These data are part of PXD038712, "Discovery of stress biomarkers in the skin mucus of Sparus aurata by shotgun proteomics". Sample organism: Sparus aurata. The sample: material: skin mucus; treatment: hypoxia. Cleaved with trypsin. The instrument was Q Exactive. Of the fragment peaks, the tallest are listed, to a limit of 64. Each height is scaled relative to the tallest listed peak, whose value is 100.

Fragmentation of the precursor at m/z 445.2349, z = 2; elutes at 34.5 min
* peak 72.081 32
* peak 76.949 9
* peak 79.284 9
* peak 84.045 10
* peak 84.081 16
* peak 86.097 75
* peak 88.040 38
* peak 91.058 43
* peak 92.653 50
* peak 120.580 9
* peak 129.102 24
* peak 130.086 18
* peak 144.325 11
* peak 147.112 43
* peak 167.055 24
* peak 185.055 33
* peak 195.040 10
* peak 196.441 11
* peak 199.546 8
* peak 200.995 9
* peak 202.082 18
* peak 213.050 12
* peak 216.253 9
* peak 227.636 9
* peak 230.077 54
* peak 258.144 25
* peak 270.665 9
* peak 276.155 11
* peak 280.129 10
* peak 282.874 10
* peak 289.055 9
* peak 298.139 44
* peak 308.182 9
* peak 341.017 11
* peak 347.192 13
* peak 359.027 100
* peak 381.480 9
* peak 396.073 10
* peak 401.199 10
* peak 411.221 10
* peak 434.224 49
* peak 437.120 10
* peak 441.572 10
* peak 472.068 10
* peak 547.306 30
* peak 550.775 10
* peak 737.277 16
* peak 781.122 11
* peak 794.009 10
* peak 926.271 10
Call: DNLLSAEK
Confidence: near certain
Mods: none
Molecular formula: C37H64N10O15
Theoretical neutral mass: 888.4553 Da
Precursor mass error: -0.0 ppm
Bonds covered: 6 of 7
Order taken from the database: D1-N2
Peak labels: imm(E-H2O) 84.05, imm(K-NH3) 84.08, imm(L/I) 86.10, a1 88.04, y1-H2O 129.10, y1-NH3 130.09, y1 147.11, a2 202.08, b2-NH3 213.05, b2 230.08, y2-H2O 258.14, y2 276.16, y3 347.19, y4 434.22, y5 547.31